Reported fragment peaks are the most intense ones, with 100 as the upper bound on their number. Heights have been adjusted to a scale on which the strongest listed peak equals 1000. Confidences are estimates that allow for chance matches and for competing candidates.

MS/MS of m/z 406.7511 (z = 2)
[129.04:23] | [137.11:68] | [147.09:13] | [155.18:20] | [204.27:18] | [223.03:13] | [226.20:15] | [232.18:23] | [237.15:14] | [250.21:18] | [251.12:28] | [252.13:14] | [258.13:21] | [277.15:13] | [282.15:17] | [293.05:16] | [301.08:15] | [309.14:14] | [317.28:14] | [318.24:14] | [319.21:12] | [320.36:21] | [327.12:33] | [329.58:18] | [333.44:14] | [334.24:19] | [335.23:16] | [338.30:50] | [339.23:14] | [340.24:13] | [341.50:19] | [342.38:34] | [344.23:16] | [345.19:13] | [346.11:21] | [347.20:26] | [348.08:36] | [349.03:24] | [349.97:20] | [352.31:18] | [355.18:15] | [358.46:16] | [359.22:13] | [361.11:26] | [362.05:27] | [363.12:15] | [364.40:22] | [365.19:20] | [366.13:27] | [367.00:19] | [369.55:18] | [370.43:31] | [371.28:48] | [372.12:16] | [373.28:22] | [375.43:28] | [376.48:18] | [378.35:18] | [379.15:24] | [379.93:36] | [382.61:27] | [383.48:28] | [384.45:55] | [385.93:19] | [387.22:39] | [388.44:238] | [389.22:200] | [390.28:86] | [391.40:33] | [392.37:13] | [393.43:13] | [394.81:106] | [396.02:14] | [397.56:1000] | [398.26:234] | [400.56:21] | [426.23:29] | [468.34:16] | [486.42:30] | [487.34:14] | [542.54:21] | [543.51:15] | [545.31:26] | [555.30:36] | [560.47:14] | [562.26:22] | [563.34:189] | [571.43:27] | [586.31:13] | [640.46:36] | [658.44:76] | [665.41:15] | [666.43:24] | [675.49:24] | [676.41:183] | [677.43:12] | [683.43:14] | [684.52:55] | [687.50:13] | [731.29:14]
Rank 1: K[Label:13C(6)15N(2)]IHVGDK[Label:13C(6)15N(2)] (prob. 0.99)
PTMs: a heavy SILAC label on K1 and a heavy SILAC label on K7; Formula: C23[13C]12H61N7[15N]4O10; Calculated mass: 811.4887 Da; Precursor error: -1.3 ppm; Matched intensity: 39%; Backbone bonds with an ion: 4 of 6; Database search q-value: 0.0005; Source protein: DNA-directed RNA polymerase subunit beta (rpoB, A6QEJ4); Organism: Staphylococcus aureus; Observed mass: 811.488 Da
Fragment ions: {"y1-H2O": 137.11, "b2-H2O": 232.18, "y3": 327.12, "b3": 387.22, "precursor-H2O++": 397.56, "y4": 426.23, "b4": 486.42, "y5-H2O": 545.31, "y5": 563.34, "b6-H2O": 640.46, "y6": 676.41, "y6 13C": 677.43}

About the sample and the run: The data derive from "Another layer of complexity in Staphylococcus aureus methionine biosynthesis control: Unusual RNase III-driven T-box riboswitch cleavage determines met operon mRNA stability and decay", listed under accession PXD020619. This sample is of Staphylococcus aureus subsp. aureus str. Newman origin. Proteins were cut into peptides with trypsin. Fragmentation | CID. Fragment tolerance: 0.5 m/z.